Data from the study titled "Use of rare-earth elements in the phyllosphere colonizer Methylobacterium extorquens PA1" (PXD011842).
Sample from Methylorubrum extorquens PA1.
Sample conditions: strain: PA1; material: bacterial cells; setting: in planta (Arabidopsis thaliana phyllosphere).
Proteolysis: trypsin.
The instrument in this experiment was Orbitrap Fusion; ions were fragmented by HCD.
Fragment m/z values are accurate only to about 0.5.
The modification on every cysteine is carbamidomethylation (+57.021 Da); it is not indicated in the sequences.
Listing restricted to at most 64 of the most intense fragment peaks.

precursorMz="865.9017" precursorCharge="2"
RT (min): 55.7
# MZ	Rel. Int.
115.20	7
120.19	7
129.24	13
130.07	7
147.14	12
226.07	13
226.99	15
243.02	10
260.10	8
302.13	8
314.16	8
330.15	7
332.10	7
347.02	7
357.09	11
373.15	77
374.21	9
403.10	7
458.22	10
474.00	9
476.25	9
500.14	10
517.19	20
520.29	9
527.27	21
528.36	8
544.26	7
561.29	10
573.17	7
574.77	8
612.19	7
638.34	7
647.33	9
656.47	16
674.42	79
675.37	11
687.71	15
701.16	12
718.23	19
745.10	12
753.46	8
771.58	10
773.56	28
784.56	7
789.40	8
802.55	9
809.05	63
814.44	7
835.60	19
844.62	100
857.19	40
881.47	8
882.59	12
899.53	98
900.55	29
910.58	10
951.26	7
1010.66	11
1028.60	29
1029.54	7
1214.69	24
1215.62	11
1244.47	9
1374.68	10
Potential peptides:
1) [Carbamyl]-AAGNCWEPKPGFPEK [fairly confident, 85%]
Mods: carbamylation on the N-terminus | Chemical formula: C77H111N21O23S | Mass error: +0.4 ppm | Bond coverage: 12 of 14 | Precursor neutral mass: 1729.789 Da | Residues whose order the peaks leave open: P10-G11, P13-E14
Identified fragments: [(147.14, "y1"), (373.15, "y3"), (520.29, "y4"), (674.42, "y6"), (802.55, "y7"), (899.53, "y8"), (1028.60, "y9"), (1214.69, "y10"), (1374.68, "y11"), (745.10, "y12++"), (773.56, "y13++"), (809.05, "y14++"), (115.20, "b1"), (243.02, "b3"), (357.09, "b4"), (517.19, "b5"), (784.56, "y7-H2O"), (881.47, "y8-H2O"), (882.59, "y8-NH3"), (226.07, "b3-NH3"), (500.14, "b5-NH3"), (814.44, "b7-H2O"), (857.19, "precursor-H2O++"), (120.19, "imm(F)"), (374.21, "y3 iso1"), (675.37, "y6 iso1"), (900.55, "y8 iso1"), (1215.62, "y10 iso1")]